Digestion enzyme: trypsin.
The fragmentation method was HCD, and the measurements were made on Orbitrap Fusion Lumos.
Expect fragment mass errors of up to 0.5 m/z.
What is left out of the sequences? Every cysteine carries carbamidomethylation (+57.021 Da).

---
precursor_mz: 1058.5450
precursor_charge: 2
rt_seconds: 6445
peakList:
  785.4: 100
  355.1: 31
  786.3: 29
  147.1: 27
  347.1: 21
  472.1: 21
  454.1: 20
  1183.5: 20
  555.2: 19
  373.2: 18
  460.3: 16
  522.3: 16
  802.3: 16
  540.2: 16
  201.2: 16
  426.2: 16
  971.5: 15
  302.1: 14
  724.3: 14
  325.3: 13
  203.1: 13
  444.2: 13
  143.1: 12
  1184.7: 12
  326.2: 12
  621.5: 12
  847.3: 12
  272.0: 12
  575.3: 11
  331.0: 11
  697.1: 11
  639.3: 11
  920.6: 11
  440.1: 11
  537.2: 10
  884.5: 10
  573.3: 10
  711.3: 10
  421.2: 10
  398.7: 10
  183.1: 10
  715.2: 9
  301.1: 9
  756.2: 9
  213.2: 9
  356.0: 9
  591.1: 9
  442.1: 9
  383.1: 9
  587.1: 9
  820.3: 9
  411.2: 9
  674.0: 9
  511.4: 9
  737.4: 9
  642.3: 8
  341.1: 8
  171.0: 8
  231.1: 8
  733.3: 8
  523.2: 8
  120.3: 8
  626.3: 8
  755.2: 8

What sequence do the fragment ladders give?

Neutral precursor mass: 2115.075 Da, from m/z 1058.5450 at charge 2+.

The y ions, taken from the C-terminus, build up from water plus a proton (19.018):
y1 147.1: +128.1 = K/Q
y3 347.1: +200.0 = a gap, perhaps A + E, or L/I + S, or T + V
y4 460.3: +113.2 = L/I
y5 575.3: +115.0 = D
y7 785.4: +210.1 = a gap, perhaps L/I + P
y8 884.5: +99.1 = V
y9 971.5: +87.0 = S
y11 1183.5: +212.0 = a gap, perhaps D + P, or L/I + V
Delta mass, final y ion to intact peptide (MH+): 932.6 = residues not identified by this step

b-ion ladder, read starting at the N-terminus, from a single proton (1.007):
b2 143.1: +142.1 = maybe A + A
b3 272.0: +128.9 = E
b4 373.2: +101.2 = T
b5 472.1: +98.9 = V
b6 573.3: +101.2 = T
b7 733.3: +160.0 = C(+57.02)
b8 820.3: +87.0 = S

Joining the ladders at b 820.3 and y 1183.5: 113.3 = L/I

Sequence with mass gaps: [142.1 Da]ETVTCSL[212.0 Da]SV[210.1 Da]DL[200.0 Da](K/Q). Any L could be I.

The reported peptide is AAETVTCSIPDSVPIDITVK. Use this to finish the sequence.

142.1 = AA (calculated 142.074)
212.0 = PD (calculated 212.080)
210.1 = PI (calculated 210.137)
200.0 = TV (calculated 200.116)
Calculated mass 2115.077 Da; observed 2115.075 Da.

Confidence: 99%
Annotation: 143.1 -> b2, 147.1 -> y1, 272.0 -> b3, 347.1 -> y3, 355.1 -> b4-18, 356.0 -> b4-18 M+1, 373.2 -> b4, 444.2 -> a5, 454.1 -> b5-18, 460.3 -> y4, 472.1 -> b5, 555.2 -> b6-18, 573.3 -> b6, 575.3 -> y5, 715.2 -> b7-18, 733.3 -> b7, 785.4 -> y7, 786.3 -> y7 M+1, 802.3 -> b8-18, 820.3 -> b8, 884.5 -> y8, 971.5 -> y9, 1183.5 -> y11, 1184.7 -> y11 M+1